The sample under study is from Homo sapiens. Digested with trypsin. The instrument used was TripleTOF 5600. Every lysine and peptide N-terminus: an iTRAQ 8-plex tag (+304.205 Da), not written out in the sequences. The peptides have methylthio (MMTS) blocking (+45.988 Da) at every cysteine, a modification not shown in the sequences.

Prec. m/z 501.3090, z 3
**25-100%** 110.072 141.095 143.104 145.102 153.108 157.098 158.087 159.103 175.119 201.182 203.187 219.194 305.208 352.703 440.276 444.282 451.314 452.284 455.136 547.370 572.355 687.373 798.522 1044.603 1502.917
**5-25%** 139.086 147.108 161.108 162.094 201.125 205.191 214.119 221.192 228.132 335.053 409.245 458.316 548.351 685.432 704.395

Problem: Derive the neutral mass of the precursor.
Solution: Evaluating 3 × (m/z − 1.00728) gives 1500.905 Da.

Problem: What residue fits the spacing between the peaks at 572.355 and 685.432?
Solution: The step is 113.077; leucine or isoleucine (L/I) has residue mass 113.084 and matches it.

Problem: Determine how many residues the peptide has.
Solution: Its length is 10 residues.

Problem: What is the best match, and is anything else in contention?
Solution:
1) RQDLLNVLAR (99%)

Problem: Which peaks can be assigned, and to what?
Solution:
175.119 → y1+
352.703 → b3++
798.522 → y7+
687.373 → b3-NH3+
572.355 → y5+
1044.603 → b6+
704.395 → b3+
685.432 → y6+
409.245 → b4++
458.316 → y4+

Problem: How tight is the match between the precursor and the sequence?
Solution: Compared with the calculated m/z (501.3087), the error amounts to +0.6 ppm.

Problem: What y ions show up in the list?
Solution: y1, y4, y5, y6 and y7.